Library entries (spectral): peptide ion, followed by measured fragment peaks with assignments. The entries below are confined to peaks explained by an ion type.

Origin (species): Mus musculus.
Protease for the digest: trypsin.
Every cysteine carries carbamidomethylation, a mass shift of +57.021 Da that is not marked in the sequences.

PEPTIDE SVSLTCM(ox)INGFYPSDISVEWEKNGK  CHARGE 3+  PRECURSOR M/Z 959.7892
1. (120.081 32) (F immonium)
2. (129.104 16) (y1-H2O)
3. (136.076 65) (Y immonium)
4. (147.114 6) (y1)
5. (159.094 6) (W immonium)
6. (159.113 100) (a2)
7. (173.131 19) (internal SL-CO)
8. (187.108 57) (b2)
9. (201.126 17) (internal SL)
10. (204.136 7) (y2)
11. (229.121 5) (internal DI)
12. (256.130 49) (b3-H2O)
13. (262.089 6) (internal TC)
14. (274.141 37) (b3)
15. (282.112 6) (internal PSD-H2O)
16. (284.165 5) (internal SLT-H2O)
17. (300.119 26) (internal PSD)
18. (302.172 10) (internal SLT)
19. (318.183 15) (y3)
20. (369.220 18) (b4-H2O)
21. (446.280 19) (y4)
22. (488.280 6) (b5)
23. (538.779 5) (y9++)
24. (575.322 7) (y5)
25. (595.314 7) (y10++)
26. (744.874 39) (y13++)
27. (761.413 16) (y6)
28. (826.422 18) (y14++)
29. (826.921 21) (y14++ iso1)
30. (890.442 21) (y7)
31. (928.470 6) (y16++)
32. (928.963 10) (y16++ iso1)
33. (985.467 23) (y17++)
34. (1042.037 6) (y18++)
35. (1076.531 24) (y9)
36. (1189.640 7) (y10)
37. (1488.741 46) (y13)
Estimated confidence: 99%

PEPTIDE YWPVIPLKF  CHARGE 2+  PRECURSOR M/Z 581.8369
1. (120.081 31) (F immonium)
2. (136.076 100) (Y immonium)
3. (159.092 38) (W immonium)
4. (166.088 6) (y1)
5. (294.180 31) (y2)
6. (310.216 14) (internal PVI)
7. (322.155 80) (a2)
8. (339.239 48) (internal PLK)
9. (350.151 44) (b2)
10. (407.267 24) (y3)
11. (504.318 77) (y4)
12. (617.408 21) (y5)
13. (813.525 57) (y7)
Estimated confidence: 99%

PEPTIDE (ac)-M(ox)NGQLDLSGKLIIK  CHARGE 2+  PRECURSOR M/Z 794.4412
1. (101.072 15) (Q immonium)
2. (129.103 38) (y1-H2O)
3. (130.086 30) (y1-NH3)
4. (147.113 62) (y1)
5. (162.060 5) (a1)
6. (172.074 11) (internal NG)
7. (190.054 100) (b1)
8. (199.183 14) (internal LI-CO)
9. (227.178 11) (internal LI)
10. (240.098 16) (b2-CH4SO)
11. (242.152 5) (internal QL)
12. (242.188 8) (y2-H2O)
13. (260.197 59) (y2)
14. (300.130 49) (internal NGQ)
15. (304.098 17) (b2)
16. (361.117 35) (b3)
17. (373.287 13) (y3)
18. (425.182 5) (b4-CH4SO)
19. (489.177 20) (b4)
20. (602.261 16) (b5)
21. (699.916 17) (y13++)
22. (758.510 24) (y7)
23. (762.445 33) (prec-CH4SO++)
24. (871.602 17) (y8)
25. (986.628 38) (y9)
26. (1099.709 38) (y10)
Estimated confidence: 99%